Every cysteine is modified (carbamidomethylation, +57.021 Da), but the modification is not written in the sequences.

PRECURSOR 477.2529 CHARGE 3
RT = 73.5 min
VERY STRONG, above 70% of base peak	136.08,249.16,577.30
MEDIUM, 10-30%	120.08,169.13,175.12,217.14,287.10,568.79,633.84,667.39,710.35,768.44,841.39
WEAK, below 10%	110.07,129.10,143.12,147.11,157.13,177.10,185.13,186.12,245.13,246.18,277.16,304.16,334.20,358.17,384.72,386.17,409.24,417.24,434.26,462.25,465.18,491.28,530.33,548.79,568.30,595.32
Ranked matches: {"YIGDNVTHLIER": "confident, 99%"}
Molecular formula: C63H100N18O20 | Precursor mass error: +0.5 ppm | Explained intensity: 75%
Peak assignments:
imm H	110.07
imm Y	136.08
y1	175.12
a2	249.16
b2	277.16
int. GDN	287.10
y2	304.16
y5^2	334.20
y6^2	384.72
int. GDNV	386.17
y3	417.24
y7^2	434.26
y8^2	491.28
y4	530.33
y9^2	548.79
y10-H2O^2	568.30
y10-NH3^2	568.79
y10^2	577.30
y11^2	633.84
y5	667.39
y6	768.44

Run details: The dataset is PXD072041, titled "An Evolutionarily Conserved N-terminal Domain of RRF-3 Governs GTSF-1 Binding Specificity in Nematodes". Organisms in this study: Caenorhabditis briggsae and Pristionchus pacificus. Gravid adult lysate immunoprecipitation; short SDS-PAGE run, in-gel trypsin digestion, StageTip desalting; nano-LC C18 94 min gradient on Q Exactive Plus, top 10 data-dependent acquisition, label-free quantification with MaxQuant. Sample details: material: whole animals (gravid adults); genotype: wild type; treatment: IgG control (rabbit IgG); time: adult; extract: immunoprecipitation. Proteolysis was carried out with trypsin. The spectra come from Q Exactive Plus, and fragmentation was by HCD.